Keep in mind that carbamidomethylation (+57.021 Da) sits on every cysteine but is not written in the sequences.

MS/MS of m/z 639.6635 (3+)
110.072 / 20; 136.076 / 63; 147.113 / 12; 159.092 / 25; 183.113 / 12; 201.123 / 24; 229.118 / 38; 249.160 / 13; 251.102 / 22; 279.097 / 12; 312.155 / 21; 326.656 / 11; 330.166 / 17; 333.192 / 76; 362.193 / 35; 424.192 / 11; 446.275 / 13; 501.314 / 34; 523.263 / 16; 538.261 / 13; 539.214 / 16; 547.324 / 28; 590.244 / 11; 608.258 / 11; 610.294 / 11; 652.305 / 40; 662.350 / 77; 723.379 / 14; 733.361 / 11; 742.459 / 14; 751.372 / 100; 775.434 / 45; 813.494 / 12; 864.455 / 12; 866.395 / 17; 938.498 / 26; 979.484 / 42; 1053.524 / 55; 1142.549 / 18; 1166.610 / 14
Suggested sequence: IDTAHNVIDYIDTIWK (prob. 0.99)
Modifications: none
Share of listed intensity explained: 81%
Backbone bonds with an ion: 13 of 15
Species: Homo sapiens
Annotation:
110.072 / 20 imm H; 136.076 / 63 imm Y; 147.113 / 12 y_1; 159.092 / 25 imm W; 183.113 / 12 ?; 201.123 / 24 a_2; 229.118 / 38 b_2; 249.160 / 13 ?; 251.102 / 22 int(DY-CO); 279.097 / 12 int(DY); 312.155 / 21 b_3-H2O; 326.656 / 11 b_6++; 330.166 / 17 b_3; 333.192 / 76 y_2; 362.193 / 35 ?; 424.192 / 11 int(TAHN); 446.275 / 13 y_3; 501.314 / 34 ?; 523.263 / 16 ?; 538.261 / 13 b_5; 539.214 / 16 ?; 547.324 / 28 y_4; 590.244 / 11 ?; 608.258 / 11 ?; 610.294 / 11 ?; 652.305 / 40 b_6; 662.350 / 77 y_5; 723.379 / 14 a_7; 733.361 / 11 b_7-H2O; 742.459 / 14 ?; 751.372 / 100 b_7; 775.434 / 45 y_6; 813.494 / 12 ?; 864.455 / 12 b_8; 866.395 / 17 ?; 938.498 / 26 y_7; 979.484 / 42 b_9; 1053.524 / 55 y_8; 1142.549 / 18 b_10; 1166.610 / 14 y_9

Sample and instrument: Species of origin: Homo sapiens. These are HCD spectra.